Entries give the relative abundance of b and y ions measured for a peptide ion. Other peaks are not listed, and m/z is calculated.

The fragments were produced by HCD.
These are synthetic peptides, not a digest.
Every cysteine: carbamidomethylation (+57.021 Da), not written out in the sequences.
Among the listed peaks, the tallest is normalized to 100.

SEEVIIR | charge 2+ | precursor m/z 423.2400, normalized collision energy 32
175.119  42 "y1"
217.082  47 "b2"
288.203  22 "y2"
346.124  12 "b3"
401.287  40 "y3"
445.193  1 "b4"
500.355  47 "y4"
629.398  100 "y5"
758.441  6 "y6"

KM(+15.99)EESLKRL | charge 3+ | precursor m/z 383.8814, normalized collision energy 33
132.102  1 "y1"
208.653  2 "y3++"
265.195  8 "y4++"
276.138  3 "b2"
288.203  29 "y2"
308.711  17 "y5++"
373.232  10 "y6++"
405.180  4 "b3"
416.298  100 "y3"
437.753  15 "y7++"
511.271  10 "y8++"
529.382  29 "y4"
534.223  4 "b4"
616.414  43 "y5"
621.255  4 "b5"
745.457  35 "y6"
874.499  7 "y7"

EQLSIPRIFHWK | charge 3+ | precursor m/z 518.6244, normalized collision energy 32
147.113  13 "y1"
258.108  8 "b2"
333.192  30 "y2"
470.251  5 "y3"
492.282  65 "y7++"
548.824  29 "y8++"
592.340  100 "y9++"
617.319  3 "y4"
648.882  71 "y10++"
712.912  2 "y11++"
983.557  15 "y7"

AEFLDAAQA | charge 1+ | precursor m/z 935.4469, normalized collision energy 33
201.087  79 "b2"
218.114  21 "y2"
289.151  8 "y3"
348.155  100 "b3"
360.188  2 "y4"
461.239  11 "b4"
475.215  3 "y5"
576.266  25 "b5"
588.299  2 "y6"
647.304  28 "b6"
718.341  14 "b7"
735.367  2 "y7"
846.399  2 "b8"

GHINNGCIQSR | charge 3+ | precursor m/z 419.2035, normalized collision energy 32
175.119  22 "y1"
195.088  36 "b2"
262.151  34 "y2"
268.632  5 "b5++"
297.143  13 "b6++"
308.172  27 "b3"
390.210  100 "y3"
422.215  18 "b4"
503.294  88 "y4"
536.258  8 "b5"
593.279  32 "b6"
663.324  22 "y5"
720.346  5 "y6"
753.310  8 "b7"

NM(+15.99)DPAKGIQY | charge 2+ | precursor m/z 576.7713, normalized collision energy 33
182.081  53 "y1"
262.086  64 "b2"
310.140  20 "y2"
365.663  3 "b7++"
377.113  32 "b3"
388.719  6 "y7++"
486.234  4 "b9++"
545.202  12 "b5"
608.340  21 "y5"
673.297  5 "b6"
679.377  8 "y6"
730.319  29 "b7"
776.430  100 "y7"
843.403  47 "b8"
891.457  36 "y8"
971.461  12 "b9"

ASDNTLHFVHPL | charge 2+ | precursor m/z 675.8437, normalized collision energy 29
132.102  9 "y1"
159.076  4 "b2"
229.155  100 "y2"
366.214  13 "y3"
388.146  3 "b4"
465.282  4 "y4"
482.274  2 "y8++"
489.194  6 "b5"
539.296  3 "y9++"
561.770  10 "b10++"
596.809  7 "y10++"
602.278  9 "b6"
610.296  8 "b11++"
612.350  12 "y5"
640.325  8 "y11++"
739.337  13 "b7"
749.409  19 "y6"
862.493  11 "y7"
886.405  12 "b8"
963.541  3 "y8"
985.474  25 "b9"
1122.533  28 "b10"
1192.611  4 "y10"
1219.585  4 "b11"

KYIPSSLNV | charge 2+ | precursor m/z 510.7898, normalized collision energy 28
118.086  23 "y1"
232.129  43 "y2"
292.166  8 "b2"
345.213  3 "y3"
405.250  100 "b3"
432.245  2 "y4"
502.302  4 "b4"
519.277  2 "y5"
589.334  7 "b5"
616.330  71 "y6"
676.366  49 "b6"
729.414  3 "y7"
789.451  56 "b7"
903.493  34 "b8"

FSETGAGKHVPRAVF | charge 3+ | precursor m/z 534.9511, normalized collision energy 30
166.086  6 "y1"
235.108  22 "b2"
364.150  1 "b3"
413.240  6 "y7++"
458.220  2 "b9++"
465.198  2 "b4"
477.288  1 "y8++"
505.798  5 "y9++"
507.754  3 "b10++"
541.317  4 "y10++"
569.828  24 "y11++"
589.346  42 "y5"
620.352  47 "y12++"
684.873  62 "y13++"
688.414  13 "y6"
719.383  16 "b14++"
728.389  100 "y14++"
825.473  17 "y7"
953.568  1 "y8"
1010.589  3 "y9"

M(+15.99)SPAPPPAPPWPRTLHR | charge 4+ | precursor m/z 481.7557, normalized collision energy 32
175.119  18 "y1"
235.075  8 "b2"
332.127  6 "b3"
354.870  3 "y8+++"
387.221  15 "y9+++"
390.235  2 "y6++"
403.165  47 "b4"
443.251  3 "y11+++"
475.602  9 "y12+++"
483.275  2 "y7++"
500.217  31 "b5"
507.953  6 "y13+++"
531.801  31 "y8++"
580.328  94 "y9++"
597.270  9 "b6"
615.846  22 "y10++"
664.373  100 "y11++"
712.899  17 "y12++"
750.377  1 "b14++"
761.425  3 "y13++"
765.360  3 "b8"

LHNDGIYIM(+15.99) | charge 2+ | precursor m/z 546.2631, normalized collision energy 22
166.053  100 "y1"
251.150  3 "b2"
279.137  51 "y2"
407.198  5 "b7++"
442.201  32 "y3"
463.740  5 "b8++"
480.220  2 "b4"
537.242  7 "b5"
650.326  48 "b6"
813.389  76 "b7"
841.376  1 "y7"
926.473  93 "b8"

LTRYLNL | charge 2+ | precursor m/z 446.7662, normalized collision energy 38
132.102  64 "y1"
215.139  13 "b2"
246.145  21 "y2"
267.655  4 "b4++"
371.240  70 "b3"
534.303  64 "b4"
647.388  74 "b5"
678.393  26 "y5"
761.430  100 "b6"
779.441  51 "y6"

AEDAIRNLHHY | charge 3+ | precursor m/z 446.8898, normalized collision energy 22
182.081  3 "y1"
201.087  16 "b2"
316.114  2 "b3"
319.140  6 "y2"
420.217  2 "y6++"
456.199  1 "y3"
476.759  3 "y7++"
512.278  10 "y8++"
569.791  100 "y9++"
579.294  1 "b10++"
634.313  29 "y10++"